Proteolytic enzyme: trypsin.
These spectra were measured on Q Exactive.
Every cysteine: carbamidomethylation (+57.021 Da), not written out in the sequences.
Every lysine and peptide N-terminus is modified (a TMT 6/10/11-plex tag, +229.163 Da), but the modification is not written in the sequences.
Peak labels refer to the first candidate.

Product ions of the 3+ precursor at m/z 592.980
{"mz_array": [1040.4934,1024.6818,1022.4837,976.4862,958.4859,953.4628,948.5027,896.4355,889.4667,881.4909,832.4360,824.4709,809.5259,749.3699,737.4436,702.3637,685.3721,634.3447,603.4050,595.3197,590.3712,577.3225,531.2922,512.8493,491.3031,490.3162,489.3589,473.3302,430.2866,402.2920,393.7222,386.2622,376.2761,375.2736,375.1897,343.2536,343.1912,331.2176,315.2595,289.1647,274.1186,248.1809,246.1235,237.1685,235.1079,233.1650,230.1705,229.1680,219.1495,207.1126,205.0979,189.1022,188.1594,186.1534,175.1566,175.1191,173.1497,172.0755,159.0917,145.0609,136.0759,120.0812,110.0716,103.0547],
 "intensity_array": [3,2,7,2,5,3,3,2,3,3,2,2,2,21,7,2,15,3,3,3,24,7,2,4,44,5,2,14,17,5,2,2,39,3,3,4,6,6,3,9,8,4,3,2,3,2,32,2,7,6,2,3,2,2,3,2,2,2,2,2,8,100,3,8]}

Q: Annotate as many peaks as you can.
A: imm(F) = 120.0812, internal GS = 145.0609, internal FG = 205.0979, internal SF-CO = 207.1126, cleaved tag = 230.1705, internal SF = 235.1079, b1+ = 331.2176, y1+ = 376.2761, a2+ = 402.2920, b2+ = 430.2866, y2+ = 491.3031, b3+ = 577.3225, y3+ = 590.3712, b4+ = 634.3447, b5-CH4SO+ = 685.3721, y4+ = 737.4436, b5+ = 749.3699, y5+ = 824.4709, b6-CH4SO+ = 832.4360, y6+ = 881.4909, b7-CH4SO+ = 889.4667, b6+ = 896.4355, b7+ = 953.4628, b8-H2O+ = 1022.4837, b8+ = 1040.4934

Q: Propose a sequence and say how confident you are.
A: TVM[+15.9949]GDFGSFVDK, confident, 99%

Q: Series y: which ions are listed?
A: y1, y2, y3, y4, y5 and y6.

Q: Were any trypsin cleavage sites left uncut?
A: There are none.